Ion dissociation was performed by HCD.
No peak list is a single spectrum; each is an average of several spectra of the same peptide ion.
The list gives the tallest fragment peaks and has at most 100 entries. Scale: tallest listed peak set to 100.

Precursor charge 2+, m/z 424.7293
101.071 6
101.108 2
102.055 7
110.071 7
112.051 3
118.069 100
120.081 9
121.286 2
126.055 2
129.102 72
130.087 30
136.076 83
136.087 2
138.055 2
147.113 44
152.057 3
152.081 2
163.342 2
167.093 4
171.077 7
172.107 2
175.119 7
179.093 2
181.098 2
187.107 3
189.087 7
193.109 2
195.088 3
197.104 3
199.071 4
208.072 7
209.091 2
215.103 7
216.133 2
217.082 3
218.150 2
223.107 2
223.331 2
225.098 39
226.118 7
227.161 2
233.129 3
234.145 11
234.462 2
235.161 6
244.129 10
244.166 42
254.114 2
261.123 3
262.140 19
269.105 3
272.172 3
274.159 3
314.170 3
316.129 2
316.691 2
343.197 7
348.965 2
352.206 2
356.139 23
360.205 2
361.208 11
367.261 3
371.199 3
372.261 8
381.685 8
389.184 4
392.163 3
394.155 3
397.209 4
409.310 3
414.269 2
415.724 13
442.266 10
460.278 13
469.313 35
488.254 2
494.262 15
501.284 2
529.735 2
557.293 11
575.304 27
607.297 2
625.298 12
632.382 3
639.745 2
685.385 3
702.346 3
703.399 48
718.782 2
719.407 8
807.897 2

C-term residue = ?
K = lysine.

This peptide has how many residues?
The peptide is 7 residues long.

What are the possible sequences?
* ESYPKPK - 99%

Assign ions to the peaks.
imm(K) at 101.108 | a1 at 102.055 | y1-H2O at 129.102 | y1-NH3 at 130.087 | imm(Y) at 136.076 | y1 at 147.113 | a2 at 189.087 | b2-H2O at 199.071 | b2 at 217.082 | y4++ at 235.161 | y2 at 244.166 | y5++ at 316.691 | y6++ at 360.205 | y3 at 372.261 | precursor-H2O++ at 415.724 | y4 at 469.313 | y5 at 632.382 | b6 at 702.346 | y6 at 719.407

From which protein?
Glutamate-pyruvate aminotransferase AlaC (alaC, P77434), residues 167 to 173.

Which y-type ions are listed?
y1, y2, y3, y4, y5 and y6.